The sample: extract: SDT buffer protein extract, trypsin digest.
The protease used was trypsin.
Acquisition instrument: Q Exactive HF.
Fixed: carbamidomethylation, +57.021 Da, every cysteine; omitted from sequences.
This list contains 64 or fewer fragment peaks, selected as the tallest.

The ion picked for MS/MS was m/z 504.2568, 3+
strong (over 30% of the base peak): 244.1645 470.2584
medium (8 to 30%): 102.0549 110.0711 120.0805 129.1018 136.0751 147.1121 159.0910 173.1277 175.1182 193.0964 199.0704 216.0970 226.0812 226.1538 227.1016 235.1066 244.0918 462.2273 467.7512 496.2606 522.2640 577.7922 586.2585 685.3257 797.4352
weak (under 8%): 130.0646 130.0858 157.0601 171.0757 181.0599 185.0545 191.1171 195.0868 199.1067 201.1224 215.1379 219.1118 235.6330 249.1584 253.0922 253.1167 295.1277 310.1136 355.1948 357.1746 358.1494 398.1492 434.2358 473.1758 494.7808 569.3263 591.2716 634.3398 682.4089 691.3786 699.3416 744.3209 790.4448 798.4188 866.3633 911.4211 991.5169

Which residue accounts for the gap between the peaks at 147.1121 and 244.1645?
The step is 97.0524; proline (P) has residue mass 97.0528 and matches it.

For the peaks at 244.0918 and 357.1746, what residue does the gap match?
The spacing of 113.0828 matches leucine or isoleucine (L/I), whose residue mass is 113.0841.

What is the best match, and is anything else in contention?
NELYGHDLVPEPK [very high, 99%]

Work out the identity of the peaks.
y2: 244.1645
y4: 470.2584
immonium Y: 136.0751
a2: 216.0970
y1-H2O: 129.1018
immonium H: 110.0711
b2: 244.0918
y10++: 577.7922
y2-H2O: 226.1538
immonium E: 102.0549
y1: 147.1121
y9++: 496.2606
internal PE: 227.1016
y7: 797.4352
y8++: 467.7512
b2-H2O: 226.0812
y1-NH3: 130.0858
y4++: 235.6330
internal YGHD: 473.1758
y5: 569.3263
internal GH: 195.0868
internal PE-CO: 199.1067
y11++: 634.3398
y3-H2O: 355.1948
y6: 682.4089
internal YGH: 358.1494
internal GHD: 310.1136
b3: 357.1746
y9: 991.5169
internal HD: 253.0922

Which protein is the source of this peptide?
Cytochrome c oxidase subunit 5A, mitochondrial (LOC116286447, A0A6P8GZ86, Actinia tenebrosa), residues 62 to 74.

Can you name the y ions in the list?
y1, y2, y4, y5, y6, y7, y8, y9, y10 and y11.

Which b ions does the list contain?
b2 and b3.

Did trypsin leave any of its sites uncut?
Missed cleavages: none.